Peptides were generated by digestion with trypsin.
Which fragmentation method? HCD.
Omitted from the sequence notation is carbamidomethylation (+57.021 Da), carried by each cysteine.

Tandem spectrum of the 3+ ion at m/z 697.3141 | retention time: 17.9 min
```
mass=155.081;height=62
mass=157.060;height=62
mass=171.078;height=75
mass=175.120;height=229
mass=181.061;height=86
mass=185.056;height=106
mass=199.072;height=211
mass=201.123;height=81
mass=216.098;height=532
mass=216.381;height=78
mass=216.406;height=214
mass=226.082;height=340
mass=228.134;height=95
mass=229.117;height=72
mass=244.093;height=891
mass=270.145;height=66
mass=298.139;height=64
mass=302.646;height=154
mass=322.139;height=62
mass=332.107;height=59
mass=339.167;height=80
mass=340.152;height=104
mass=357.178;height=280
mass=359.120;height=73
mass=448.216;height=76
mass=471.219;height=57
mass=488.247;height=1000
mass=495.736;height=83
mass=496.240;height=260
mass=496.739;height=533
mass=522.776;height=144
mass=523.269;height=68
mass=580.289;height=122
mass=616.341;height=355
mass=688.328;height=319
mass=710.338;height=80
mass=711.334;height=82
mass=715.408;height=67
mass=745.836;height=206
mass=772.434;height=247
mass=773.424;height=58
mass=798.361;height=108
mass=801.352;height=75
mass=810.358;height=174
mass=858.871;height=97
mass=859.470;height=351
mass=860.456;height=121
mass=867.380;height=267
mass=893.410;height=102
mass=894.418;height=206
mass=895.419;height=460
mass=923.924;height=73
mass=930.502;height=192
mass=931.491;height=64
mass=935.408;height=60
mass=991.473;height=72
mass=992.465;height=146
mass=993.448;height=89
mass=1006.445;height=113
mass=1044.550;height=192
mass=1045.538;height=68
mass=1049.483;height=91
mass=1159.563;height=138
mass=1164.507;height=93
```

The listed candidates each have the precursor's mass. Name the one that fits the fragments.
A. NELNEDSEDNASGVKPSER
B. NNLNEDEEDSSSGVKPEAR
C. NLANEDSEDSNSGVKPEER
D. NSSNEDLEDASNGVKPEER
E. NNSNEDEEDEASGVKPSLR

Pick A, NELNEDSEDNASGVKPSER. Ion types: b and y; matched: 19 for A, 2 for B, 2 for C, 1 for D and 1 for E.

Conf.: high
Annotated peaks:
- 175.120: y1
- 216.098: a2
- 226.082: b2-H2O
- 228.134: int. LN
- 244.093: b2
- 332.107: int. EDS
- 339.167: b3-H2O
- 340.152: b3-NH3
- 357.178: b3
- 359.120: int. NED
- 471.219: b4
- 488.247: y4
- 522.776: y10++
- 580.289: y11++
- 616.341: y5
- 688.328: y13++
- 715.408: y6
- 745.836: y14++
- 772.434: y7
- 801.352: y15-H2O++
- 810.358: y15++
- 858.871: y16-NH3++
- 859.470: y8
- 867.380: y16++
- 923.924: y17++
- 930.502: y9
- 1044.550: y10
- 1159.563: y11